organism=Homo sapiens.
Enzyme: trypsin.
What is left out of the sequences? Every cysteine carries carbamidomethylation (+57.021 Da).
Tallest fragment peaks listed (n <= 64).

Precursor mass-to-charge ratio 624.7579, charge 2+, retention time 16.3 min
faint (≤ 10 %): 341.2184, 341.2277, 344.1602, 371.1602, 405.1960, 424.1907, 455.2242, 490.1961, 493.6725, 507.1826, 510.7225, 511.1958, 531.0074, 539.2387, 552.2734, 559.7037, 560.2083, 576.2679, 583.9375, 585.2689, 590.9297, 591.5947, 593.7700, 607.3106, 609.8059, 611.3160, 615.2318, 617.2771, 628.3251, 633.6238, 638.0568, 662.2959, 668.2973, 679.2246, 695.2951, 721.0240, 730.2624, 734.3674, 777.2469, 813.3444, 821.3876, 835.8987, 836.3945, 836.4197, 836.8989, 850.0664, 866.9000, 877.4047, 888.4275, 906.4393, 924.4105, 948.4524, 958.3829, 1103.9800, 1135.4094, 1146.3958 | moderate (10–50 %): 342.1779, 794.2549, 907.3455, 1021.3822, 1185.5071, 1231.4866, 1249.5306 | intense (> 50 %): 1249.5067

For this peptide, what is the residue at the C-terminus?
R = arginine.

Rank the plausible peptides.
INNIDNM(ox)Y(ph)R, probability 99%

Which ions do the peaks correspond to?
[(342.1779, "b(3)+"), (490.1961, "internal-IDNM(ox)"), (511.1958, "y(7)++"), (552.2734, "b(5)-H2O+"), (559.7037, "y(8)-NH3++"), (560.2083, "y(8)-NH3++ isotope"), (615.2318, "y(4)-CH4SO+"), (679.2246, "y(4)+"), (794.2549, "y(5)+"), (907.3455, "y(6)+"), (1021.3822, "y(7)+")]